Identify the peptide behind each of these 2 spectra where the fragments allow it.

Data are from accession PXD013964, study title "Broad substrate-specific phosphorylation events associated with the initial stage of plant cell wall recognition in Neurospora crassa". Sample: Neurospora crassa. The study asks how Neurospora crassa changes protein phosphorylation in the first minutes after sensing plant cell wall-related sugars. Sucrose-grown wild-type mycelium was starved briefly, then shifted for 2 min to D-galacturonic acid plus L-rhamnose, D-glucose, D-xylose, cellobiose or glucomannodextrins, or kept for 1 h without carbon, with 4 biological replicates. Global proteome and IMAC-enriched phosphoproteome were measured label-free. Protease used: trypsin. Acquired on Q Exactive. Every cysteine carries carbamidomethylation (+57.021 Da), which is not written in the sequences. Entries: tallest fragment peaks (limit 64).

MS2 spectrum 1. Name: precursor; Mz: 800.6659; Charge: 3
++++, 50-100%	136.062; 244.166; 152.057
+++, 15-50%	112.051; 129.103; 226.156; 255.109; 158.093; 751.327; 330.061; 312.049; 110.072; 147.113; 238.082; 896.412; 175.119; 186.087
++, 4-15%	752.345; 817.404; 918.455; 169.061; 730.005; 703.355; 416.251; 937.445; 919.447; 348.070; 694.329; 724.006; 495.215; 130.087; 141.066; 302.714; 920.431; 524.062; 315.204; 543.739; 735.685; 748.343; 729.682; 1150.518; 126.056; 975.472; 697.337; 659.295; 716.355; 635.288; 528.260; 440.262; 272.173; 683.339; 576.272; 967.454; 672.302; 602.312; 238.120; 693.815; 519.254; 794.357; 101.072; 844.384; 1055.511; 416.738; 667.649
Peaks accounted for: y1 147.113 | y2 244.166 | y3 315.204 | y4 416.251 | y6 602.312 | y7 716.355 | y8 817.404 | y9 918.455 | y10 1055.511 | y10²⁺ 528.260 | b2 186.087 | y1-H2O 129.103 | y1-NH3 130.087 | y2-H2O 226.156 | y10-H2O²⁺ 519.254 | y19-H3PO4²⁺ 975.472 | b2-NH3 169.061 | b3-H3PO4 255.109 | a2 158.093 | imm H 110.072
Hits:
1. NAS[Phospho]TDALRGS[Phospho]PDHTTNGETAPK: fairly confident
2. NAS[Phospho]T[Phospho]DALRGSPDHTTNGETAPK: doubtful

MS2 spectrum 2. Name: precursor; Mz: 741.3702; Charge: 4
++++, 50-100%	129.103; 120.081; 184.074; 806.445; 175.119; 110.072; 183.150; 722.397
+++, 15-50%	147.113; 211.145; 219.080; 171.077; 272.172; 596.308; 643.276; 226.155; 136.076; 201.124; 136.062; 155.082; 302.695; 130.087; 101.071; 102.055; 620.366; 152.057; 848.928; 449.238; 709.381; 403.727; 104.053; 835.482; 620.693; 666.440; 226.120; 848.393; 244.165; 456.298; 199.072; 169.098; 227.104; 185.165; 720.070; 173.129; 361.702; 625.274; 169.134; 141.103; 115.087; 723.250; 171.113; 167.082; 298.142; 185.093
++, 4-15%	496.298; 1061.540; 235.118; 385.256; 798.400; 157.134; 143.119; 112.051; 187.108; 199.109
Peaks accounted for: y1 147.113 | y4 449.238 | y5 596.308 | y7 806.445 | y7²⁺ 403.727 | y1-H2O 129.103 | y1-NH3 130.087 | imm Q 101.071 | imm E 102.055 | imm H 110.072 | imm F 120.081
Hits:
1. GTDPKDENIT[Phospho]VVGGHSGVTIVPLFSQSK: doubtful
2. GT[Phospho]DPKDENITVVGGHSGVTIVPLFSQSK: doubtful
3. GTDPKDENITVVGGHSGVT[Phospho]IVPLFSQSK: doubtful